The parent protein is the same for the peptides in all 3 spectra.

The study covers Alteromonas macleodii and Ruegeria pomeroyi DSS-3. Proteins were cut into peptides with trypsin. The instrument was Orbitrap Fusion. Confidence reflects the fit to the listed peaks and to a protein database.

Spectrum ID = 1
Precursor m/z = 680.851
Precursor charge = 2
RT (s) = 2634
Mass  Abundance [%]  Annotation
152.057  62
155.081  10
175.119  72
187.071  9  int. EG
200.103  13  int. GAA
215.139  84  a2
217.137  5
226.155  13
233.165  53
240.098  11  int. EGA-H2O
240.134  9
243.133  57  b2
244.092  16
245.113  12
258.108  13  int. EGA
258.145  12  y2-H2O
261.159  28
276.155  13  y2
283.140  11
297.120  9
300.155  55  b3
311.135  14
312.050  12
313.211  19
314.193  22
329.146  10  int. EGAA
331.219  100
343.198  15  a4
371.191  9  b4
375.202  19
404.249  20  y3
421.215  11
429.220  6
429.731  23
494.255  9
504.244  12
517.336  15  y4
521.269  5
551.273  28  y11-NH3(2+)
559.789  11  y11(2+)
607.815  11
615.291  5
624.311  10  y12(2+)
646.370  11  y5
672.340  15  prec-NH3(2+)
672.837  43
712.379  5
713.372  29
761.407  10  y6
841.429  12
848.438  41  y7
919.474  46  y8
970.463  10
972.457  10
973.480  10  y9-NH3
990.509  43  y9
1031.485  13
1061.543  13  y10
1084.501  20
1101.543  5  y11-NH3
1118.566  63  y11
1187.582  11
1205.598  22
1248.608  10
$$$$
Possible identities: {"LEGAAASDELKEK": "secure"}

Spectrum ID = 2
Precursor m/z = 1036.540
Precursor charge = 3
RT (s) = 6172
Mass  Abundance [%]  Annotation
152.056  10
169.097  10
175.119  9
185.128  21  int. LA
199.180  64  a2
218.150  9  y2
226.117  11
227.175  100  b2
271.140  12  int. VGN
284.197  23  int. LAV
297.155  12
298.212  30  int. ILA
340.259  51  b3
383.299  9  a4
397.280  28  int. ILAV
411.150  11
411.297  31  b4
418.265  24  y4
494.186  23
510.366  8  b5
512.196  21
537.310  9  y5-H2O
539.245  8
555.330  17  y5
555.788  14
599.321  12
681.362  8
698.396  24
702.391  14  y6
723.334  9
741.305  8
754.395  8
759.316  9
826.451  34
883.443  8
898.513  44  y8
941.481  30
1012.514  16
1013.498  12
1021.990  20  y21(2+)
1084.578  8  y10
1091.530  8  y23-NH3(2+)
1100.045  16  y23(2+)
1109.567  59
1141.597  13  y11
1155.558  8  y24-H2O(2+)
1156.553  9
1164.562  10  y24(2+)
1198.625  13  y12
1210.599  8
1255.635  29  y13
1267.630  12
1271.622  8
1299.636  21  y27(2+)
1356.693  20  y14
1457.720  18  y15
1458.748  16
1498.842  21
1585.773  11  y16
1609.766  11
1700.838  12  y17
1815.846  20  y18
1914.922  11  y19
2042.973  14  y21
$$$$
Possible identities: {"IILAVGNVEGVGAVDDQTTGGGGEPVFHTVAK": "secure"}

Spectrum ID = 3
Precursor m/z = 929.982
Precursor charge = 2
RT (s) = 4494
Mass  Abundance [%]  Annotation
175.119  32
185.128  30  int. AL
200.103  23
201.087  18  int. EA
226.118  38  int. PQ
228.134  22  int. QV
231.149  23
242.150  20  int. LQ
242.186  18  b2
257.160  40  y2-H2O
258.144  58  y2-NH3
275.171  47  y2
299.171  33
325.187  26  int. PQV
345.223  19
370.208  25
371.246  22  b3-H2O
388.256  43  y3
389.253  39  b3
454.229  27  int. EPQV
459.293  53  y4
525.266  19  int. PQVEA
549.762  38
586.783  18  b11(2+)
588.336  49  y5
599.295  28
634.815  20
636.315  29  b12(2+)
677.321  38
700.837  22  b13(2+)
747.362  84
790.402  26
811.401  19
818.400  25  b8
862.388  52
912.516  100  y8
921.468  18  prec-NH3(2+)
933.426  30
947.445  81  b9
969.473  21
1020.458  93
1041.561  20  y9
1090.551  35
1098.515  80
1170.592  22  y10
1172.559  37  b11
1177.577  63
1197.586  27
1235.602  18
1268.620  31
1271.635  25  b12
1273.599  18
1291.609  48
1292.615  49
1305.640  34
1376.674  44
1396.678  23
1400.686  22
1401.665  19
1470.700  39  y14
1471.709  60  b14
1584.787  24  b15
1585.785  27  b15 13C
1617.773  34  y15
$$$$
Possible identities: {"KLFGGGEEEPQVEALQK": "secure"}

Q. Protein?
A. LysM/phospholipid-binding domain protein (SPO3004, Q5LP46, Ruegeria pomeroyi).

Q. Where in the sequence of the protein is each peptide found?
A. KLFGGGEEEPQVEALQK (13-29), LEGAAASDELKEK (52-64), IILAVGNVEGVGAVDDQTTGGGGEPVFHTVAK (65-96).

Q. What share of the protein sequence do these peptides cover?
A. A total of 62 of 142 residues (44%).